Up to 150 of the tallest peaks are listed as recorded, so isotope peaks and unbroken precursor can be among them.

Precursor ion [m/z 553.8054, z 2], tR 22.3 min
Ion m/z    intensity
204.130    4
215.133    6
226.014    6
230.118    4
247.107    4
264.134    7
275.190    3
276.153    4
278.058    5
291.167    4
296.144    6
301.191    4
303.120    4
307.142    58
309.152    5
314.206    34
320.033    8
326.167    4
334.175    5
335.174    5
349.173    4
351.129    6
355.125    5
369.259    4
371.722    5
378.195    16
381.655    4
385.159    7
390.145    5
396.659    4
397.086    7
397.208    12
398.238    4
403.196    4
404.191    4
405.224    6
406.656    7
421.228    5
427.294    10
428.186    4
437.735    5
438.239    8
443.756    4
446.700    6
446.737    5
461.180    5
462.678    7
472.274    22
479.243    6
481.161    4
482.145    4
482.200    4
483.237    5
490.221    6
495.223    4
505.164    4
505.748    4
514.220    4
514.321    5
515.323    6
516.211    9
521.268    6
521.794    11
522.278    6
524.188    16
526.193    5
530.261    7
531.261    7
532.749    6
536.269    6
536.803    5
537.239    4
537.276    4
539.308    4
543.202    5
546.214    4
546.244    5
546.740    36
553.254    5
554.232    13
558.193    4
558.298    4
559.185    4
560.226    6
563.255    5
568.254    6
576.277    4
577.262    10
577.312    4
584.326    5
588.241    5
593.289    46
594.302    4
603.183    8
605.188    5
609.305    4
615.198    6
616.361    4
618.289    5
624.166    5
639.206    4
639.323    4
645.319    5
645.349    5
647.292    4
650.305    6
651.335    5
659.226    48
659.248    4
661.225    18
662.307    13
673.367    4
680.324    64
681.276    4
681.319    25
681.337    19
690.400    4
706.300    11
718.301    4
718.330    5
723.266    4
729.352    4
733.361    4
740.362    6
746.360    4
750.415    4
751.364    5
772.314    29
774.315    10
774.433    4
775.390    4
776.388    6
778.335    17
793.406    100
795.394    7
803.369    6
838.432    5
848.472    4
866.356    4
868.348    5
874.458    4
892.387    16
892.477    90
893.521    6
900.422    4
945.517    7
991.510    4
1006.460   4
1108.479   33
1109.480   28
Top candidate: TIVLSGGTSSGK - 0.99
Modifications: none
Molecular formula: C46H83N13O18
Calculated mass: 1105.5979 Da
Mass error: -1.5 ppm
Matched intensity: 31%
Protein: Type IV secretory pathway, VirB11 ATPase (CCNA_02505, A0A0H3C9Y5)
Taxon: Caulobacter vibrioides
Observed mass: 1105.596 Da
Stretches of unproven order: T1-I2, G11-K12
Annotation: 204.13 y2, 291.17 y3, 314.21 b3, 378.20 y4, 397.21 y9++, 427.29 b4, 437.74 y10-H2O++, 446.74 y10++, 479.24 y5, 514.32 b5, 536.27 y6, 593.29 y7, 662.31 y8-H2O, 680.32 y8, 775.39 y9-H2O, 776.39 y9-NH3, 793.41 y9, 874.46 y10-H2O, 892.48 y10

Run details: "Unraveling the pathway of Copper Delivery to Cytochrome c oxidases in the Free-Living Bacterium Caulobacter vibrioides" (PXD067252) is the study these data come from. Sample source (organism): Caulobacter vibrioides NA1000. Sample details: strain: NA1000; material: whole cells. Proteins were proteolysed with trypsin. The spectra were recorded on timsTOF Pro.